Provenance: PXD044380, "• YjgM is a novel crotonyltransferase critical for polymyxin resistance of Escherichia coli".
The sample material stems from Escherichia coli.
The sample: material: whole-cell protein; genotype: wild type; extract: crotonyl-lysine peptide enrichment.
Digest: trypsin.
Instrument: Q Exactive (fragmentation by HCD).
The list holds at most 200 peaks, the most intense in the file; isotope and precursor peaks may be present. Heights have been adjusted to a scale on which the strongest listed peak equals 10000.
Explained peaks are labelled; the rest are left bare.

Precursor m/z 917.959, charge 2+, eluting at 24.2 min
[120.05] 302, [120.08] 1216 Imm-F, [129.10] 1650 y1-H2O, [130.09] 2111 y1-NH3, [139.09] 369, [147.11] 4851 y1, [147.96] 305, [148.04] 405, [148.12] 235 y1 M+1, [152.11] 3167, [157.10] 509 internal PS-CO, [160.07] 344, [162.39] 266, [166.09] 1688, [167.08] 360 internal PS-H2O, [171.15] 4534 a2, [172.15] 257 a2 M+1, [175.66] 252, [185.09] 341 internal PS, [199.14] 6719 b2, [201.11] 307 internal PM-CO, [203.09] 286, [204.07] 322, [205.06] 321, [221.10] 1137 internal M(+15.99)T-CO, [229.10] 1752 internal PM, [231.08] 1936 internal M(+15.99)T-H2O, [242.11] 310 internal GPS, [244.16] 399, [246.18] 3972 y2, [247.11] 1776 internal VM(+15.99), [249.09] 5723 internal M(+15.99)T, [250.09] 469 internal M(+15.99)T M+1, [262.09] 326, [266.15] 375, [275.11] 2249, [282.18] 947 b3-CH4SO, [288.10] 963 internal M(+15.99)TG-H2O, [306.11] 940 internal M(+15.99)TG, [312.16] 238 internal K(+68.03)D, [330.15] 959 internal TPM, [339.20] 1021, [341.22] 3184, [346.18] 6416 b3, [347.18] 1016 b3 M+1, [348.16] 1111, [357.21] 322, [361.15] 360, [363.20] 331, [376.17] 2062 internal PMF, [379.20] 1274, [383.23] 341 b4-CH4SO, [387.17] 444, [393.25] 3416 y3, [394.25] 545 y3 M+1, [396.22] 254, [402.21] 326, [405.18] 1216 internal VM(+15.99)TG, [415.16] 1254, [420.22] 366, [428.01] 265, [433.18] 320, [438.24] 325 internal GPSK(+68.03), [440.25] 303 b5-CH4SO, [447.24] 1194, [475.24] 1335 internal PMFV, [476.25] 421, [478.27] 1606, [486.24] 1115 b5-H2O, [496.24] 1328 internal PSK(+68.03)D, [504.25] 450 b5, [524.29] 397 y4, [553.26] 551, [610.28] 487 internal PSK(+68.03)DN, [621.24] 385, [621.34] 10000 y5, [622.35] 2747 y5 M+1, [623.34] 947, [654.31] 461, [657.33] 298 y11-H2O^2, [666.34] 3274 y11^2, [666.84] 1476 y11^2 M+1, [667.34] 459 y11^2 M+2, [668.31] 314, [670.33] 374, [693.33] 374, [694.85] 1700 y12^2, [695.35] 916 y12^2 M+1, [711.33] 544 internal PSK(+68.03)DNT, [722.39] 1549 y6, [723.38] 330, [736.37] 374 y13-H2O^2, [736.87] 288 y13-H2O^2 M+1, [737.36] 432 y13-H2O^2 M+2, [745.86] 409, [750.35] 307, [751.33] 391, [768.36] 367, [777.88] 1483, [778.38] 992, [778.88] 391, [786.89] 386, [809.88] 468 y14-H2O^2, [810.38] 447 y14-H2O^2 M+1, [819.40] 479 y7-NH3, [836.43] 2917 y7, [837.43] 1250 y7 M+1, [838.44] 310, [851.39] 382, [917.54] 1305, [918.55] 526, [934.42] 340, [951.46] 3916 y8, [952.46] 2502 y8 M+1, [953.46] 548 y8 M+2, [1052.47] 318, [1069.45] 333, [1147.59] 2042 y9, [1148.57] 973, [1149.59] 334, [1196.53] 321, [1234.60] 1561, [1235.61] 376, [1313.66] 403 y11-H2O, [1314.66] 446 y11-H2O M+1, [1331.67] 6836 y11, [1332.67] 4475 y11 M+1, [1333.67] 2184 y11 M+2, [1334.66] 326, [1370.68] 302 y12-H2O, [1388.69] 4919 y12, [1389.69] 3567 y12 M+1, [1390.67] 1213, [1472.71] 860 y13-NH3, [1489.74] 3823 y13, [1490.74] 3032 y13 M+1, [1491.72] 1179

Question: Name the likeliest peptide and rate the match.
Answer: VVM(+15.99)TGPSK(+68.03)DNTPMFVK 0.99

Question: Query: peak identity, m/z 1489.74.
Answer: What appears at m/z 1489.74 is y13, namely the last 13 residues (TGPSKDNTPMFVK), charge 1+.